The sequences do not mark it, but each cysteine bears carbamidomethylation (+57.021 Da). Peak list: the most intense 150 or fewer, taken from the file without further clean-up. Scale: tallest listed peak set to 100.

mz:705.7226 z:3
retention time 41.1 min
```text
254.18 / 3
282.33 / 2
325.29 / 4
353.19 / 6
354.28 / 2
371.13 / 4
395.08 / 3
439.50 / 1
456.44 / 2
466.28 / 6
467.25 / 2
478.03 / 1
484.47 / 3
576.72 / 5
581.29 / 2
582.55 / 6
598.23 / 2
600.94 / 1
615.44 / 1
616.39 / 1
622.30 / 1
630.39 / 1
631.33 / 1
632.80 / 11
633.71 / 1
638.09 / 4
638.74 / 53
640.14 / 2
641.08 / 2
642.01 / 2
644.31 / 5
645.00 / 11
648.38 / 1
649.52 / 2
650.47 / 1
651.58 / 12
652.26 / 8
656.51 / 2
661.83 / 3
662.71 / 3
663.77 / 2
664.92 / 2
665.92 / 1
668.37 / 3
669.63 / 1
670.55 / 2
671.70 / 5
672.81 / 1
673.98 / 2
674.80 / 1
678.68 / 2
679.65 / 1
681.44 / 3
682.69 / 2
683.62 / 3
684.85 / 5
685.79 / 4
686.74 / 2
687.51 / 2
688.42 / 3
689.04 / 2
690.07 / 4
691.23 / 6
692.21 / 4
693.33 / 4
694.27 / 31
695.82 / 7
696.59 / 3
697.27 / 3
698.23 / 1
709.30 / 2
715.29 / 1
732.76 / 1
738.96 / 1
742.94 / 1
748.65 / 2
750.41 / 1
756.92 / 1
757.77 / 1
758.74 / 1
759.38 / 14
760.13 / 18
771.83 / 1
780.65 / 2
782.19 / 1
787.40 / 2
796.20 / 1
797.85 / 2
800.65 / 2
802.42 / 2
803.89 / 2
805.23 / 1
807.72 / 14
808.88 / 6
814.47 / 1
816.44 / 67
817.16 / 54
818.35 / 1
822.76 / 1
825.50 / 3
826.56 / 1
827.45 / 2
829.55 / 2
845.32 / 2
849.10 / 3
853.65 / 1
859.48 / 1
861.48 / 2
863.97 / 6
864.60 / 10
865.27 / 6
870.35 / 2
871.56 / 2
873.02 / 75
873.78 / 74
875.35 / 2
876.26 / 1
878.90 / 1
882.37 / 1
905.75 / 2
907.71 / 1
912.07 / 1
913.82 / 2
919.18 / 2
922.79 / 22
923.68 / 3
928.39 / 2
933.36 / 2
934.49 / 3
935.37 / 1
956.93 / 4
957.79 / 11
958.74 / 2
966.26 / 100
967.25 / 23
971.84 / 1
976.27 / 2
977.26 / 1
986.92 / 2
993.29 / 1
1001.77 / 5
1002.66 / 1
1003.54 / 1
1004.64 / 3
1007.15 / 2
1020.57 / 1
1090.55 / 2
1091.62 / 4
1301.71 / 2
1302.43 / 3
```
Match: LASVLNTDPALDSELTSKLK
Match probability: 99%
Modifications: none
Molecular formula: C92H159N23O33
Error: -0.5 ppm
Cleavages seen: 8 of 19
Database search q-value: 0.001
Neutral mass: 2114.146 Da
Peaks accounted for: b3-H2O = 254.18, b4-H2O = 353.19, b4-H2O M+1 = 354.28, b4 = 371.13, b5-H2O = 466.28, b5-H2O M+1 = 467.25, b5 = 484.47, b6-NH3 = 581.29, y12^2+ = 651.58, b7-H2O = 681.44, y14^2+ = 759.38, y15-H2O^2+ = 807.72, y15^2+ = 816.44, b17^2+ = 864.60, y16^2+ = 873.02, y17^2+ = 922.79, y18^2+ = 966.26, y19^2+ = 1001.77, y12 = 1301.71

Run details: Source species: Mus musculus. The enzyme used for digestion was trypsin. MS used: LTQ Orbitrap. Fragment m/z values are accurate only to about 0.5.